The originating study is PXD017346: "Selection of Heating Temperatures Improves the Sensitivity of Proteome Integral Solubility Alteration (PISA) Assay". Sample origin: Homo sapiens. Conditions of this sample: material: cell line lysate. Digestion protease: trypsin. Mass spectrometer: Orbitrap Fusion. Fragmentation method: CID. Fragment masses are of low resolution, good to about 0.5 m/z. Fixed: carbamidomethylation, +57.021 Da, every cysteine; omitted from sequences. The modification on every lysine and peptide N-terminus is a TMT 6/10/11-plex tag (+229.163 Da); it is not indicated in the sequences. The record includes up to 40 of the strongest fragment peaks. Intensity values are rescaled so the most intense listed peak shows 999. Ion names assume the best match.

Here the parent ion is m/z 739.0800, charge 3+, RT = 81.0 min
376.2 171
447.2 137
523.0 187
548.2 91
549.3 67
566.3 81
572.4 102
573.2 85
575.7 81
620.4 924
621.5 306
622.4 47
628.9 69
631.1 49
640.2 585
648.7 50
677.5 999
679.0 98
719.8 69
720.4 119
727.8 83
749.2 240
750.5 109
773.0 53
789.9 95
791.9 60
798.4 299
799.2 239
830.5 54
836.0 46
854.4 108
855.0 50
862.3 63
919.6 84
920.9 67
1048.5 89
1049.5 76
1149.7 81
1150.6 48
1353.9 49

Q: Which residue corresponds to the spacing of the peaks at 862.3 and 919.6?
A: The gap comes to 57.3. The residue that fits is glycine (G), residue mass 57.0.

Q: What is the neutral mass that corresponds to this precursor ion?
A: 2214.218 Da, i.e. (m/z − 1.00728) × 3.

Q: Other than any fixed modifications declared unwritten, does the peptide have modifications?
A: The answer is no.

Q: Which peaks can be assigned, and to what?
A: 376.2 y1 +K, 523.0 y2 +F, 620.4 y3 +P, 749.2 y4 +E, 862.3 y5 +I, 919.6 y6 +G, 1048.5 b7, 1149.7 b8 +T, 648.7 b9^2 +F, 1353.9 b10 +G, 677.5 b10^2, 798.4 b12^2 +IE, 920.9 b14^2 +PF, 566.3 b8-H2O^2, 640.2 b9-H2O^2, 621.5 y3 isotope

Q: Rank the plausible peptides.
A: AIFDQLMTFGIEPFK 99%

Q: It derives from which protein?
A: Condensin complex subunit 3 (NCAPG, Q9BPX3), residues 644 to 658.